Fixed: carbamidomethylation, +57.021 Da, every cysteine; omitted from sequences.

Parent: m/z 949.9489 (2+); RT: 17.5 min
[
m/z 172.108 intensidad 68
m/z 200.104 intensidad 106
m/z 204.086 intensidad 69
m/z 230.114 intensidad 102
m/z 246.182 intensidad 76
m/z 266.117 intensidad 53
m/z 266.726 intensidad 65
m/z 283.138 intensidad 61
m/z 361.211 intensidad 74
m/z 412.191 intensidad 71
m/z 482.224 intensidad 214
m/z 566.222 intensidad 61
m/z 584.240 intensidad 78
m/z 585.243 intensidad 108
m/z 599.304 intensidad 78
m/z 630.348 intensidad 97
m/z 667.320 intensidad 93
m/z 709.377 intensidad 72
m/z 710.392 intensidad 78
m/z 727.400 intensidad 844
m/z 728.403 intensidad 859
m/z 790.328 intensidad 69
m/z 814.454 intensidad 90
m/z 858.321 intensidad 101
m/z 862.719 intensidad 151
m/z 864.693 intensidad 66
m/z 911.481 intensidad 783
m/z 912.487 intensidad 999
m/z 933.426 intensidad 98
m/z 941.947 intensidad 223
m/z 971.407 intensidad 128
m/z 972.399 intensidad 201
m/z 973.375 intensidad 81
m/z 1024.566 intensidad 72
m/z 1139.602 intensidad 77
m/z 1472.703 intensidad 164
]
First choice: QATQGDCNIPSPPATDVK
Reliability: probable
Modified residues: only the fixed ones
Elemental formula: C78H127N23O30S
Precursor error: -0.4 ppm
Explained intensity: 37%
Bonds covered: 7 of 17
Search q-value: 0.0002
From protein: Diazepam-binding inhibitor-like 5 (M3Z713)
Location: 34-51
Interpreted peaks:
a2 172.11
b2 200.10
y2 246.18
b3-H2O 283.14
y3 361.21
PPATD internal 482.22
b6-NH3 584.24
y6 630.35
y7 727.40
y9 911.48
y10 1024.57

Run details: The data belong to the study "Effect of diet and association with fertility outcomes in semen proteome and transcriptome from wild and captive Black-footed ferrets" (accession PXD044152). Sample source (organism): Mustela nigripes. Protein digestion was performed with trypsin.